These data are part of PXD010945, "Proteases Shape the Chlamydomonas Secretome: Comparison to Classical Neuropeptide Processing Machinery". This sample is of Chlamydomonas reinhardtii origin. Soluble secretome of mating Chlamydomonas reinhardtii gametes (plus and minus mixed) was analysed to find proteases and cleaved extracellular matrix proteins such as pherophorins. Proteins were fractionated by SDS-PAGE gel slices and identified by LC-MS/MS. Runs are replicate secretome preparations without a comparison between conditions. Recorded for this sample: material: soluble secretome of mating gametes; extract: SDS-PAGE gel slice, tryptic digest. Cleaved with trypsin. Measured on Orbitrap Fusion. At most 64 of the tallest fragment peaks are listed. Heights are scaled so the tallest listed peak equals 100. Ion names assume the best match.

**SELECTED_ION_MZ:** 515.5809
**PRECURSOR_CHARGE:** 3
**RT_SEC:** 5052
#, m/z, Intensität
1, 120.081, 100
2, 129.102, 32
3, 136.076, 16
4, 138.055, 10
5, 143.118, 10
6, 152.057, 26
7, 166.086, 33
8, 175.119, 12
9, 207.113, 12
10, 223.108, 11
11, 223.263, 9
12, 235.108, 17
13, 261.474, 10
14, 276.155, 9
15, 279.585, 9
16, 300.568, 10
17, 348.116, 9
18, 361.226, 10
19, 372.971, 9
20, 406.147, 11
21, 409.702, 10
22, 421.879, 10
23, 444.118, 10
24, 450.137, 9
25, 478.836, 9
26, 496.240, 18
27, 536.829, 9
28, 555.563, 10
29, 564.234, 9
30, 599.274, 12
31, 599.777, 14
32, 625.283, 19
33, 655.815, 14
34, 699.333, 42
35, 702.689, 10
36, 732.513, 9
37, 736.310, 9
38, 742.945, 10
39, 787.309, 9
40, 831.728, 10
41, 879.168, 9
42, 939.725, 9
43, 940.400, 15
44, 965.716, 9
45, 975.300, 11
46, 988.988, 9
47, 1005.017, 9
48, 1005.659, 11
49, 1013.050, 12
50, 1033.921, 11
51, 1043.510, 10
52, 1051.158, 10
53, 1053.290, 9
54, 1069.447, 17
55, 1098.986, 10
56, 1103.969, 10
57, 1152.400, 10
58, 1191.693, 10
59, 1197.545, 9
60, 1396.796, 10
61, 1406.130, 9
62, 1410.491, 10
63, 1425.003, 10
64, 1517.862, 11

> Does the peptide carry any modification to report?
None.

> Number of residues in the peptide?
It has 12 residues.

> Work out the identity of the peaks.
276.155 = y2+ +EK, 496.240 = y4+ +GY, 625.283 = y5+ +E, 940.400 = y7+ +WE, 1069.447 = y8+ +E, 1197.545 = y9+ +K, 599.274 = y9++, 655.815 = y10++ +L, 699.333 = y11++ +S, 235.108 = b2+ +FS, 129.102 = y1-H2O+, 736.310 = y6-H2O+, 207.113 = a2+, 120.081 = imm F, 136.076 = imm Y, 599.777 = y9++ isotope

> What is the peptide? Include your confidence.
FSLKEWEEGYEK [confident, 99%]

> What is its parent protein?
V-type proton ATPase subunit C (CHLRE_06g250250v5, A8HYU2), residues 187 to 198.

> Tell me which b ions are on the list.
b2.